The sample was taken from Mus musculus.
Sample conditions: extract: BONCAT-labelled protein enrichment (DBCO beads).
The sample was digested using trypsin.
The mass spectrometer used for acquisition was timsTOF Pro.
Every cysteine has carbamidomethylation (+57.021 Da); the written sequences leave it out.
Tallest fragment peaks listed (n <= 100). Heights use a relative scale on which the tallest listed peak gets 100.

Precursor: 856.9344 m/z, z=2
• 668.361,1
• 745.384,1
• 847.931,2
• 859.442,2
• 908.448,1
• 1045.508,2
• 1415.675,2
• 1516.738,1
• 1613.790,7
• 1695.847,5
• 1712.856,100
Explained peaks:
  745.384 y6+
  908.448 y7+
  1045.508 y8+
  1516.738 y12+
  1613.790 y13+
  668.361 b6+
  847.931 prec-H2O++
  1712.856 prec+
Best hit: VPTLEQHYEELQAR - strong
Modified residues: none | Molecular formula: C75H117N21O25 | Matched intensity: 93% | Source protein: Spectrin beta chain (Sptbn2, Q68FG2)